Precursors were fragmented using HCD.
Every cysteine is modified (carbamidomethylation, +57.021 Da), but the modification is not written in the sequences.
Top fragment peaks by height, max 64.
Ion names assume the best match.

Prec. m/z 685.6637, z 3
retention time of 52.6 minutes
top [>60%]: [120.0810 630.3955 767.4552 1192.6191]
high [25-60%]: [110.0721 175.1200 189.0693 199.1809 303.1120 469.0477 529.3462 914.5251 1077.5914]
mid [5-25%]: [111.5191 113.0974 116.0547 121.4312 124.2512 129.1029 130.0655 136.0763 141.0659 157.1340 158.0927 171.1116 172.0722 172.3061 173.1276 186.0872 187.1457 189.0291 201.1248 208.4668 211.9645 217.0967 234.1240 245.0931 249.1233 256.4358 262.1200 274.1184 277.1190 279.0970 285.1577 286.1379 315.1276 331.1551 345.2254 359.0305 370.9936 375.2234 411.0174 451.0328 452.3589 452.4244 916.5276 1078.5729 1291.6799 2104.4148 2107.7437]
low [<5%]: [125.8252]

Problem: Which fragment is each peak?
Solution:
| m/z | ion |
|---|---|
| 110.0721 | imm(H) |
| 120.0810 | imm(F) |
| 136.0763 | imm(Y) |
| 158.0927 | y_1-NH3 |
| 171.1116 | internal AV |
| 172.0722 | internal GN |
| 175.1200 | y_1 |
| 186.0872 | internal NA |
| 189.0693 | b_2 |
| 234.1240 | internal NF-CO |
| 249.1233 | internal FE-CO |
| 262.1200 | internal NF |
| 277.1190 | internal FE |
| 279.0970 | internal DY |
| 285.1577 | internal NAV |
| 303.1120 | b_3 |
| 345.2254 | y_3 |
| 375.2234 | y_7-H2O++ |
| 529.3462 | y_5 |
| 630.3955 | y_6 |
| 767.4552 | y_7 |
| 914.5251 | y_8 |
| 1077.5914 | y_9 |
| 1192.6191 | y_10 |
| 1291.6799 | y_11 |

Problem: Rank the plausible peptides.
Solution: MGNFENAVDYFHTALGLR
Confidence: almost certain